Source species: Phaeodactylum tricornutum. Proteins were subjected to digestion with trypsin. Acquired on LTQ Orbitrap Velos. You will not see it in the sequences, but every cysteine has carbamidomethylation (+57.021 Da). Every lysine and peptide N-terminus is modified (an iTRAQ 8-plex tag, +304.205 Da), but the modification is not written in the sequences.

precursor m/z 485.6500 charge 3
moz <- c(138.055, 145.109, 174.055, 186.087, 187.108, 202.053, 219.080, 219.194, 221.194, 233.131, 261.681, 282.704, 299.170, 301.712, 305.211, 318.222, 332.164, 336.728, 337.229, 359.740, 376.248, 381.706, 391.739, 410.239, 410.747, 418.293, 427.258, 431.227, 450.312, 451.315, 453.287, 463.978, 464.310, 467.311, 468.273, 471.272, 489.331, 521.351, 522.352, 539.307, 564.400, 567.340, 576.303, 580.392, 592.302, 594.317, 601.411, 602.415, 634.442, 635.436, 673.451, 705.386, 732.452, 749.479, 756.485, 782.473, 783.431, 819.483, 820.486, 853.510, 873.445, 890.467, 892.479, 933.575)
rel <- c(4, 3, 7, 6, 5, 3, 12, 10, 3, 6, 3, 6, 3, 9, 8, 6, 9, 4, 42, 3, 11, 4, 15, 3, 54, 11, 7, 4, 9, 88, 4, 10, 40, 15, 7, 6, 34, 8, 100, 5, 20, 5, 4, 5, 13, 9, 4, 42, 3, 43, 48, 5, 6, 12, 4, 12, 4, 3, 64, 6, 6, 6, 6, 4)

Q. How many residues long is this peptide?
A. A total of 8 residues.

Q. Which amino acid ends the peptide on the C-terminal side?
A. The residue is lysine (K).

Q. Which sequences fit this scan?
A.
- LAIAM(+15.99)IAK - very likely

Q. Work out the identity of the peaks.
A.
219.08  internal AM(+15.99)
261.68  y2(2+)
305.21  cleaved tag
318.22  y3(2+)
332.16  internal IAM(+15.99)
359.74  y4-CH4SO(2+)
391.74  y4(2+)
418.29  b1
427.26  y5(2+)
451.32  y1
464.31  p-CH4SO(3+)
489.33  b2
522.35  y2
602.42  b3
635.44  y3
673.45  b4
756.49  b5-CH4SO
782.47  y4
820.49  b5
853.51  y5
933.58  b6

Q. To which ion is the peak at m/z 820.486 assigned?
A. The ion b5 accounts for m/z 820.486: the first 5 residues (LAIAM), charge 1+.

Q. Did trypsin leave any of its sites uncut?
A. Zero.

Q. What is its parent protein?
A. J domain-containing protein (PTTT1_LOCUS41896, A0A8J9TJS1), residues 136 to 143.

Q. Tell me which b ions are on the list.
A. b1, b2, b3, b4, b5 and b6.